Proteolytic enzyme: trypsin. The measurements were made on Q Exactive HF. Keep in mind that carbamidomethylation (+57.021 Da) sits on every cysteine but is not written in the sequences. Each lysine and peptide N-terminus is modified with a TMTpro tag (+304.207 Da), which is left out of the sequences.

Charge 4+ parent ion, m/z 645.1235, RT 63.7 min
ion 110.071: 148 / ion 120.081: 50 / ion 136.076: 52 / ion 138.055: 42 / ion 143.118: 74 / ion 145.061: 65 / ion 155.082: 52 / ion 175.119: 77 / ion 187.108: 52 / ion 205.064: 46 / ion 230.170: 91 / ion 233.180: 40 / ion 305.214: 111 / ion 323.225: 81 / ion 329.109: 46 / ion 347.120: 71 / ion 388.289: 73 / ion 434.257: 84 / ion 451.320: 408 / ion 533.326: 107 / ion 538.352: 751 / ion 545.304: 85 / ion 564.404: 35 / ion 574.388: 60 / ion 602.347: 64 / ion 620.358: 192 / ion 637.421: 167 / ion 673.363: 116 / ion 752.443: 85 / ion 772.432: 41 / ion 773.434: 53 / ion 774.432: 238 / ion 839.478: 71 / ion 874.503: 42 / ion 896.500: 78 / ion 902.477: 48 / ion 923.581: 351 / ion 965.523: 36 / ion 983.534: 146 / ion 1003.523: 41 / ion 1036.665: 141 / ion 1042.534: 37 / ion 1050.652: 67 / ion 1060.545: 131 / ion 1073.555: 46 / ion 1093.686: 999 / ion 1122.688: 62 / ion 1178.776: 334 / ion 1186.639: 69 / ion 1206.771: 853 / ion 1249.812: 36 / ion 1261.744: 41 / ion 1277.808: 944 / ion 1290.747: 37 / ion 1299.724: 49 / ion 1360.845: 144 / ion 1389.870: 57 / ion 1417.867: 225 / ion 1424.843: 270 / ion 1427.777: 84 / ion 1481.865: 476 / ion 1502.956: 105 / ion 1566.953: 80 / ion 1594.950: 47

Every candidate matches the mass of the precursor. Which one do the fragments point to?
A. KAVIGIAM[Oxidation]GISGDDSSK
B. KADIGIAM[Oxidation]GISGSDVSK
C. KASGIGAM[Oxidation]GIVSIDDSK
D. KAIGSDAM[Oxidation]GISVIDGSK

(B)
How many b and y ions does each candidate match? 2 for A, 15 for B, 2 for C and 3 for D.

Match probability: 0.99
Marked peaks: 1093.686 is b(5) | 1277.808 is b(7) | 1206.771 is b(6) | 538.352 is y(2) | 1481.865 is b(9) | 451.320 is y(1) | 923.581 is b(3) | 1178.776 is a(6) | 1424.843 is b(8) | 1417.867 is b(9)-CH4SO | 637.421 is y(3) | 983.534 is y(7) | 1360.845 is b(8)-CH4SO | 1036.665 is b(4) | 305.214 is whole tag | 752.443 is y(4) | 1566.953 is a(10) | 896.500 is y(6) | 839.478 is y(5) | 347.120 is internal-SGSD | 145.061 is internal-SG | 187.108 is internal-VS | 1594.950 is b(10) | 205.064 is internal-M[Oxidation]G | 1249.812 is a(7) | 965.523 is y(7)-H2O